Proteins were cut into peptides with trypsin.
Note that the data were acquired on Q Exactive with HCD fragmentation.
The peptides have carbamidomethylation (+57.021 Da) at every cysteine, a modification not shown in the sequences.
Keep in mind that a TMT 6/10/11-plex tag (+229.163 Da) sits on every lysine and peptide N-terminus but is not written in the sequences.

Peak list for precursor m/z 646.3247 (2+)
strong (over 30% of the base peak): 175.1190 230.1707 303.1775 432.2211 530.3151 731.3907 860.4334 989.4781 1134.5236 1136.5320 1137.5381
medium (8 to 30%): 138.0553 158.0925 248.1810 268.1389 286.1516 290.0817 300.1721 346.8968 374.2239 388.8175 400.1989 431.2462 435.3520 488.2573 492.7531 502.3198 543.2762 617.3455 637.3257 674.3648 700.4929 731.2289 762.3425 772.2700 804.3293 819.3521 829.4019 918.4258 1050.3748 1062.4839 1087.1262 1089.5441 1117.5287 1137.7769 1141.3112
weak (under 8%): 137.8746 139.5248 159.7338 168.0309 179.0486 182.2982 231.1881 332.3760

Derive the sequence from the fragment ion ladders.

The uncharged mass of the precursor at m/z 646.3247 (2+) is 1290.635 Da.

y ladder as read from the C-terminus, with water plus a proton (19.018) as the base:
y1 175.1190: +156.1012 = R
y? 303.1775: +128.0585 = a gap that could be Q, or A + G
y? 432.2211: +129.0436 = E
y? 762.3425: +330.1214 = a stretch that the mass alone does not identify
y? 918.4258: +156.0833 = a gap that could be R, or G + V
Last y ion to whole peptide (MH+): 373.22 = a gap that could be G + S, after taking off the terminal +229.16

b fragments, read from the N-terminus, starting with one proton (1.007):
b2 374.2239: +373.2166 = a gap that could be G + S, after taking off the terminal +229.16
b3 431.2462: +57.0223 = G
b4 530.3151: +99.0689 = V
b5 617.3455: +87.0304 = S
b6 674.3648: +57.0193 = G
b7 731.3907: +57.0259 = G
b8 860.4334: +129.0427 = E
b9 989.4781: +129.0447 = E
b? 1117.5287: +128.0506 = a gap that could be Q, or A + G
The whole peptide (MH+ - H2O) lies 156.10 above the last b ion, matching R

Combined: <373.2166>GVSGGEE<128.0506>R. These steps give only the mass of each gap.

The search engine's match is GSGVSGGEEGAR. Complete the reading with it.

The gap of 373.2166 is (tmt)-GS, calculated 373.216.
The gap of 128.0506 is GA, calculated 128.059.
Calculated mass 1290.637 Da; observed 1290.635 Da.

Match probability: 0.99
Ions assigned: y1-NH3+ = 158.0925 | y1+ = 175.1190 | whole tag = 230.1707 | y3-NH3+ = 286.1516 | y3+ = 303.1775 | b2+ = 374.2239 | b3+ = 431.2462 | y4+ = 432.2211 | a4+ = 502.3198 | b4+ = 530.3151 | b5+ = 617.3455 | prec-H2O++ = 637.3257 | b6+ = 674.3648 | b7+ = 731.3907 | y8+ = 762.3425 | b8+ = 860.4334 | y10+ = 918.4258 | b9+ = 989.4781 | a11+ = 1089.5441 | b11+ = 1117.5287